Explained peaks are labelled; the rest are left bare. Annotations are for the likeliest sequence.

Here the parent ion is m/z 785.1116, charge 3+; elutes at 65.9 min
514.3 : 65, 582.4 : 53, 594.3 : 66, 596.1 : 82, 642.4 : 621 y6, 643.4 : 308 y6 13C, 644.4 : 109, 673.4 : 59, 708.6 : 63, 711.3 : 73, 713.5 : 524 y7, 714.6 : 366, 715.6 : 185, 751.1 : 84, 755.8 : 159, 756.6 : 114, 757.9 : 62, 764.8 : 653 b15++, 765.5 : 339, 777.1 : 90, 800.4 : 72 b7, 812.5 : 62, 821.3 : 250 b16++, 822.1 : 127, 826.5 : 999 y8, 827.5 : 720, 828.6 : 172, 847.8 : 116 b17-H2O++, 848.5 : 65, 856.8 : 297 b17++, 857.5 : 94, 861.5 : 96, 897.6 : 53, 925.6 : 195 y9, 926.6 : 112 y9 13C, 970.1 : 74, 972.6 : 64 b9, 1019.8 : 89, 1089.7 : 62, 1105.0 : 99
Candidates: {"KAMLQDIATLTGGQVIAPEVGLK": 0.90}
Calculated mass: 2352.3087 Da | Precursor error: +1.8 ppm | Share of listed intensity explained: 53% | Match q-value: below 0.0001

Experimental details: Origin (species): Cutibacterium granulosum DSM 20700. The sample was digested using trypsin. Setup: Orbitrap Fusion Lumos, CID. Expect fragment mass errors of up to 0.5 m/z.